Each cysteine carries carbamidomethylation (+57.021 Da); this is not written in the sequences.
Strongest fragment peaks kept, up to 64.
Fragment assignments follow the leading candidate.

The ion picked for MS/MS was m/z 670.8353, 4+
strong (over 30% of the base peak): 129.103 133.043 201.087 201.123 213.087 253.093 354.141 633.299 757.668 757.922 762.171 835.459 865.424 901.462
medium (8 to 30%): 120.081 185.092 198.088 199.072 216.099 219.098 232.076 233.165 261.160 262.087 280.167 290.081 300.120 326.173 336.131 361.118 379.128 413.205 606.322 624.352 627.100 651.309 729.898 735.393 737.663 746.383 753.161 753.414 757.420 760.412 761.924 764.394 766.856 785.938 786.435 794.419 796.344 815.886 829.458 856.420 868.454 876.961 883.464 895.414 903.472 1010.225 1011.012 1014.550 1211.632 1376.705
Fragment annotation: y2 +EA at 219.10, y3 +C at 379.13, b2 +DH at 253.09, b3 +T at 354.14, b6 +PLS at 651.31, b7 +L at 764.39, b16(2+) at 815.89, b17(2+) +V at 865.42, y2-18 at 201.09, y3-18 at 361.12, b3-18 at 336.13, b6-18 at 633.30, b7-18 at 746.38, b17-18(2+) at 856.42, F immonium at 120.08, C(cam) immonium at 133.04
Suggested sequence: DHTPLSLACAGGHVDVVKFLLACEA - highly likely, 90%
Mods: only the fixed ones
Calculated monoisotopic mass: 2679.3149 Da
Bonds covered: 8 of 24
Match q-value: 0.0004
Protein's organism: Trichoplusia ni
Precursor neutral mass: 2679.312 Da

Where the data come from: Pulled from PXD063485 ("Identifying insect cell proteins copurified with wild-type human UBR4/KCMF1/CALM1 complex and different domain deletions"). Taxon: Trichoplusia ni. Experimental condition: strain: High Five cells; material: purified recombinant human UBR4/KCMF1/CALM1 complex with copurified insect proteins; extract: HisTrap affinity and size-exclusion purification. Peptides were produced with Asp-N as the protease. Acquisition: HCD on Orbitrap Exploris 480.